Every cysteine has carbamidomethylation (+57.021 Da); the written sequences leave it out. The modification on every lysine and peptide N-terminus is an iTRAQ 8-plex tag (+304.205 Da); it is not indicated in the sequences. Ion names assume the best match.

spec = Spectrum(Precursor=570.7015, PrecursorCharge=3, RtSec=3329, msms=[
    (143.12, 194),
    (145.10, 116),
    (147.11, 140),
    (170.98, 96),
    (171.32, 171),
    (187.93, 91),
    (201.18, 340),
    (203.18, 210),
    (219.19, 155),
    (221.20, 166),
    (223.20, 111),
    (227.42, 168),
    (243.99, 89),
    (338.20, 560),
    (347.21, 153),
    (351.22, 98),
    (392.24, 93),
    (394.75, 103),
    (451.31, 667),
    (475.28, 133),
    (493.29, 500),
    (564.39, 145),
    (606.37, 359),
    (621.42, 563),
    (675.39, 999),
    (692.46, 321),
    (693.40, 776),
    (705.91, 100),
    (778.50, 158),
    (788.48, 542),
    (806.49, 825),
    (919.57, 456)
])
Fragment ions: y1 +K 451.31; y2 +L 564.39; y3 +G 621.42; y4 +A 692.46; b1 +S 392.24; b2 +T 493.29; b3 +I 606.37; b4 +S 693.40; b5 +L 806.49; b6 +L 919.57; b2-H2O 475.28; b4-H2O 675.39; b5-H2O 788.48; a5 778.50
Proposed peptides:
#1 STISLLVAGLK (0.99)
Precursor mass error: -5.0 ppm | Precursor neutral mass: 1709.083 Da | Stretches of unproven order: none

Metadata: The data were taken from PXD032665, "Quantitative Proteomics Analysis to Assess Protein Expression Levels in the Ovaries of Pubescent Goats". This one is from Capra hircus. The sample: strain: Anhui white goat; material: ovary; itraq mix: prepubertal and pubertal ovaries. Protease for the digest: trypsin. Instrument = Q Exactive HF.